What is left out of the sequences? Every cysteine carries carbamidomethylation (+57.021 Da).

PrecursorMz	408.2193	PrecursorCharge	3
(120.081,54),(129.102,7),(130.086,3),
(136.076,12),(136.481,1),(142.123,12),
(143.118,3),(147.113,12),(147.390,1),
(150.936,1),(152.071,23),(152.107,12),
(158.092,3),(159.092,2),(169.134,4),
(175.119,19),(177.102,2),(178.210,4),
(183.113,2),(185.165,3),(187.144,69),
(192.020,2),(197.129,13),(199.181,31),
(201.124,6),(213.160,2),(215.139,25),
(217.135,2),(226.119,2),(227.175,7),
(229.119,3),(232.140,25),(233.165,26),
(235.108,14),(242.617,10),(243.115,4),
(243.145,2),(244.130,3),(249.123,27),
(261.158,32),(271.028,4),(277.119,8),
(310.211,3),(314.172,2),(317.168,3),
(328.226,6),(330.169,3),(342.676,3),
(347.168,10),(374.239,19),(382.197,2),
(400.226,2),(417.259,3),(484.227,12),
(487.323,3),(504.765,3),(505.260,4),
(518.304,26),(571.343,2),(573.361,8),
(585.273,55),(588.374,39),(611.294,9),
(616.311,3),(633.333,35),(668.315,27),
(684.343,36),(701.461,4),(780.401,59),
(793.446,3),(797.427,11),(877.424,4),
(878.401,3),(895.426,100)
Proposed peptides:
* LTLDFDTNKR 0.99
Mods: none; Formula: C53H87N15O18; Calculated monoisotopic mass: 1221.6354 Da; Precursor mass error: +0.6 ppm; Bond coverage: 7 of 9; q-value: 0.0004; Measured neutral mass: 1221.636 Da; Order not fixed by the main ion series: L1-T2, N8-K9
Peak assignments:
| m/z | ion |
|---|---|
| 175.119 | y1 |
| 417.259 | y3 |
| 518.304 | y4 |
| 633.333 | y5 |
| 317.168 | y5(2+) |
| 780.401 | y6 |
| 895.426 | y7 |
| 504.765 | y8(2+) |
| 215.139 | b2 |
| 328.226 | b3 |
| 158.092 | y1-NH3 |
| 400.226 | y3-NH3 |
| 616.311 | y5-NH3 |
| 877.424 | y7-H2O |
| 878.401 | y7-NH3 |
| 197.129 | b2-H2O |
| 310.211 | b3-H2O |
| 187.144 | a2 |
| 201.124 | internal LD-CO |
| 229.119 | internal LD |
| 243.145 | internal NK |
| 120.081 | imm(F) |

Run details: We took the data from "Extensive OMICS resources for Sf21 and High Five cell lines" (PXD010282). The study covers Spodoptera frugiperda and Trichoplusia ni. Sample details: strain: High Five; material: cells; extract: tryptic peptides, high pH reversed-phase prefractionated; method: MaxQuant Andromeda peak list, HCD FTMS. Proteins were cut into peptides with trypsin. Fragment m/z values are singly charged equivalents where a charge could be assigned, and as recorded otherwise.